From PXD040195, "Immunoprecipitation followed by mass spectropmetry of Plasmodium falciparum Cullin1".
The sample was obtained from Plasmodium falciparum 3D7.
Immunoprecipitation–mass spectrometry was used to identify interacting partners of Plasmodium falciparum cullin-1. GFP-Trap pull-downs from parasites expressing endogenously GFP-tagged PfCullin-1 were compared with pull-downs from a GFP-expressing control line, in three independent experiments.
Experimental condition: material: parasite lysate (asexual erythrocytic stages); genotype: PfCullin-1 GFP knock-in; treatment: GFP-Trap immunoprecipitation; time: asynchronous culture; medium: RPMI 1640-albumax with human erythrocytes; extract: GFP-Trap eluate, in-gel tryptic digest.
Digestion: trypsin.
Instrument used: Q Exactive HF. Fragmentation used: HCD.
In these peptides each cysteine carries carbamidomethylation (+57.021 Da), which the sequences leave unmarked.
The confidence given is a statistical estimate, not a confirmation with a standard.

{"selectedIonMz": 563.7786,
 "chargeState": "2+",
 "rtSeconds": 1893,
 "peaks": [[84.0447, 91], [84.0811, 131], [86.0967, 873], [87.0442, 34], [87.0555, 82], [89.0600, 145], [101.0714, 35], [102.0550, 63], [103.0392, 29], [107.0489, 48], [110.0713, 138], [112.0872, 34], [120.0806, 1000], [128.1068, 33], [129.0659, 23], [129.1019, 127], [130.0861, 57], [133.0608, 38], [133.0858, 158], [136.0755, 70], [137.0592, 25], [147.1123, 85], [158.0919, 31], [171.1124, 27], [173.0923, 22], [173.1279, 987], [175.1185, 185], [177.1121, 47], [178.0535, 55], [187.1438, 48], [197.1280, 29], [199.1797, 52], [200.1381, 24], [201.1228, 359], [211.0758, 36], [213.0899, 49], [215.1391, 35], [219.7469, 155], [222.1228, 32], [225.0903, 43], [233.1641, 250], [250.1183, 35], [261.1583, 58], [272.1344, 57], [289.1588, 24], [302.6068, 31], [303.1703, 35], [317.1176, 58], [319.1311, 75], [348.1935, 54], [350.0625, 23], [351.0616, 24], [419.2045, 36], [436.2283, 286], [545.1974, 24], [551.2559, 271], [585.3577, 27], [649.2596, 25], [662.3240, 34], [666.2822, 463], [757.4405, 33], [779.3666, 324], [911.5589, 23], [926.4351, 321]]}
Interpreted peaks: y1 (175.1185), y2 (289.1588), y3 (436.2283), y4 (551.2559), y5 (666.2822), y6 (779.3666), y7 (926.4351), b2 (201.1228), b3 (348.1935), y1-NH3 (158.0919), y2-NH3 (272.1344), y3-NH3 (419.2045), y5-NH3 (649.2596), a2 (173.1279), int. LF-CO (233.1641), int. LF (261.1583), immonium L/I (86.0967), immonium N (87.0555), immonium R-NH3 (112.0872), immonium F (120.0806)
Top candidate: SLFLDDFNR
Estimated confidence: 0.99
Mods: none
Chemical formula: C51H75N13O16
Bond coverage: 7 of 8
Protein: Plasmodium RESA N-terminal domain-containing protein (PF3D7_0424600, Q8IFM0)
Residues: 269-277
Order not fixed by the main ion series: S1-L2